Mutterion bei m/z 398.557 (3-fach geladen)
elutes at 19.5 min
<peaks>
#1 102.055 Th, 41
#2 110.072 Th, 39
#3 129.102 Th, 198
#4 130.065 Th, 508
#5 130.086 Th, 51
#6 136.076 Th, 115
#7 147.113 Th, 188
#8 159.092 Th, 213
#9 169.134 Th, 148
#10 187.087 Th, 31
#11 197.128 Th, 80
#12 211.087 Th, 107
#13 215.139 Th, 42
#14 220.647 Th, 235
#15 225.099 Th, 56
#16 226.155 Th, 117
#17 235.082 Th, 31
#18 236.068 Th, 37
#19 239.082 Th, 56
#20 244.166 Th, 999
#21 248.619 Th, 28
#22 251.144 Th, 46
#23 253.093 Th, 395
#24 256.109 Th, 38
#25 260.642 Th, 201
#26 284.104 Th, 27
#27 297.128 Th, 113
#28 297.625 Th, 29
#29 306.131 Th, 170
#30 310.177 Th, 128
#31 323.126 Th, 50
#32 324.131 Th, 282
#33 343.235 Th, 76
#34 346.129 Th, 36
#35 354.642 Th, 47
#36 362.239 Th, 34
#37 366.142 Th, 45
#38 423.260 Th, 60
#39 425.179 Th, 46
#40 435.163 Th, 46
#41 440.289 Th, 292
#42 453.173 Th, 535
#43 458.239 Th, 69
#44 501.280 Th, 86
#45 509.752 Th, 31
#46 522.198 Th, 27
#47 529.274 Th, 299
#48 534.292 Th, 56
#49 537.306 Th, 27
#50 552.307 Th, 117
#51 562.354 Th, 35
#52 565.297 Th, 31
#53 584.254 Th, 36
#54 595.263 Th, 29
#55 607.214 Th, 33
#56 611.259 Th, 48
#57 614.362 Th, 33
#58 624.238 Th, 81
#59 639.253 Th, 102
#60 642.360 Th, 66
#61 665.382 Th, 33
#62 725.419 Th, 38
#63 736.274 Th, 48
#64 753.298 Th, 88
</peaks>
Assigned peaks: Imm-E at 102.055, y1-H2O at 129.102, y1-NH3 at 130.086, Imm-Y at 136.076, y1 at 147.113, y2 at 310.177, y3 at 423.260, b4 at 458.239, a5 at 501.280, b5 at 529.274, y4-H2O at 534.292, y4 at 552.307, a6 at 614.362, b6 at 642.360, y5 at 665.382
Best hit: VRDSALEIYK, 0.99
PTMs: none | Bonds covered: 6 of 9 | From protein: Transcriptional regulator, BadM/Rrf2 family (Celly_1967, F0RD88) | Protein positions: 118-127 | Precursor neutral mass: 1192.649 Da | Residues the ladder does not order: V1-S4
Probable co-eluting peptide: DHAEWNPVPK/3 at m/z 398.20, with y2 at 244.166, b2 at 253.093, b3 at 324.131, y3 at 343.235, y4 at 440.289, b4 at 453.173, b5 at 639.253, b6 at 753.298

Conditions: Species listed for the study: Cellulophaga lytica and Pseudosulfitobacter pseudonitzschiae. The sample: material: cells from agar colonies; medium: RMAR agar (1.2% agar). Digest: trypsin. Instrument: Orbitrap Exploris 480; fragmentation: HCD.